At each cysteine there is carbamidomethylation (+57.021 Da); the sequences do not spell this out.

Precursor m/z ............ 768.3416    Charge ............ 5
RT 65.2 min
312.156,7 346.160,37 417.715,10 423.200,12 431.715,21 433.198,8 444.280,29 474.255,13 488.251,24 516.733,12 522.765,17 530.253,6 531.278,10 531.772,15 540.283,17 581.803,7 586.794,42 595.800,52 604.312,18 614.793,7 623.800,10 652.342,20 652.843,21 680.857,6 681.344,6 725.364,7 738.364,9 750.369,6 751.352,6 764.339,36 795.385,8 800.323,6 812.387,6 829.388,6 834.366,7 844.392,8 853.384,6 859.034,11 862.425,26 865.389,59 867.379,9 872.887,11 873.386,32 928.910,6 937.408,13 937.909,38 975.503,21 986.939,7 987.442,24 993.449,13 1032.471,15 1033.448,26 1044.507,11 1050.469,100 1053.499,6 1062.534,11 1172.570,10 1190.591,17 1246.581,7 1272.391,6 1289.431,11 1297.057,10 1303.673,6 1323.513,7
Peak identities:
ion	m/z
y9	1050.469
y7	865.389
b10^2	595.800
b10-H2O^2	586.794
y6	764.339
y4	444.280
y9-NH3	1033.448
b7	862.425
b8^2	488.251
b8	975.503
b11^2 13C	652.843
b7^2	431.715
b11^2	652.342
y5	604.312
b9-H2O^2	522.765
b10	1190.591
b9^2	531.772
y8	993.449
y9-H2O^2	516.733
b9	1062.534
y11^2	623.800
b10-H2O	1172.570
b13^2	738.364
b14^2	795.385
y7^2	433.198
internal PHETFL	725.364
y11-H2O^2	614.793
y11	1246.581
b12^2	680.857
b11	1303.673
Best candidate: IHPHETFLSQIGDNNCDQHTSCPVGQTCCPSLK [fairly high]
Mass error: -1.2 ppm | Explained intensity: 62% | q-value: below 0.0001 | Protein match: Progranulin (Grn, A0A8C2QF35) | Protein positions: 443-475 | Observed mass: 3836.672 Da

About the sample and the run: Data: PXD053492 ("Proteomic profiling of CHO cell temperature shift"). Species sampled: Cricetulus griseus. Sample conditions: strain: CHO-K1 (monoclonal antibody producing); material: cells; medium: SFM-II; treatment: 37 °C (no shift). The proteins were cleaved with trypsin. Acquired on Orbitrap Eclipse with HCD.